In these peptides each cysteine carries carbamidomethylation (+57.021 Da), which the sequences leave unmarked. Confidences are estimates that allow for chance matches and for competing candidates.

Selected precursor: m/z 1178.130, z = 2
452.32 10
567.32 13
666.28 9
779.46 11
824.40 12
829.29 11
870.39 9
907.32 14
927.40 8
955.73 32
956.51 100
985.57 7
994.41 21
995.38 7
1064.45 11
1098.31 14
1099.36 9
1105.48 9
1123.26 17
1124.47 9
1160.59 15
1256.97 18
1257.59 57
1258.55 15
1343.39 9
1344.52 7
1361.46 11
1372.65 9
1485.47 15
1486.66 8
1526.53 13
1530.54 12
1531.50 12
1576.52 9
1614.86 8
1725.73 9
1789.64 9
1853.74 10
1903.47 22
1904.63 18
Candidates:
* GAVSAVQQELDK[+6.0201]ESGALVDEVAK[+6.0201] (99%)
Chemical formula: C87[13C]12H167N27O38; Calculated monoisotopic mass: 2354.2368 Da; Intensity explained: 50%; Backbone bonds with an ion: 13 of 22; Protein: Methionine aminopeptidase 2 (Metap2, O08663); Protein's organism: Mus musculus; Residues the ladder does not order: G1-V3, S4-A5, V6-Q8, G15-A16, E20-K23
Fragment assignments:
452.32 10 y4
567.32 13 y5
666.28 9 y6
779.46 11 y7
824.40 12 ?
829.29 11 ?
870.39 9 b9
907.32 14 y9
927.40 8 ?
955.73 32 ?
956.51 100 ?
985.57 7 y18^2+
994.41 21 y10
995.38 7 y10 isotope
1064.45 11 y20^2+
1098.31 14 b11
1099.36 9 b11 isotope
1105.48 9 ?
1123.26 17 y11
1124.47 9 ?
1160.59 15 ?
1256.97 18 ?
1257.59 57 y12
1258.55 15 y12 isotope
1343.39 9 b13-H2O
1344.52 7 ?
1361.46 11 b13
1372.65 9 y13
1485.47 15 y14
1486.66 8 y14 isotope
1526.53 13 ?
1530.54 12 ?
1531.50 12 ?
1576.52 9 b16
1614.86 8 y15
1725.73 9 y16-NH3
1789.64 9 ?
1853.74 10 y17-NH3
1903.47 22 ?
1904.63 18 ?

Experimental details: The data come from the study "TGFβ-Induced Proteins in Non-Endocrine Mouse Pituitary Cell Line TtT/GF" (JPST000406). Material from Mus musculus was analysed. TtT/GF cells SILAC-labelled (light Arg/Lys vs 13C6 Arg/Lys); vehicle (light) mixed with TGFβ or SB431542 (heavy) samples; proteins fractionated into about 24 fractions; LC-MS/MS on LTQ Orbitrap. Sample details: strain: TtT/GF; material: cultured cells; silac mix: vehicle (light) and SB431542 TGFβ receptor I inhibitor (heavy); fraction: fraction 2. Protein digestion was performed with trypsin. The measurements were made on LTQ Orbitrap. The fragment scans are low resolution (about ±0.5 m/z).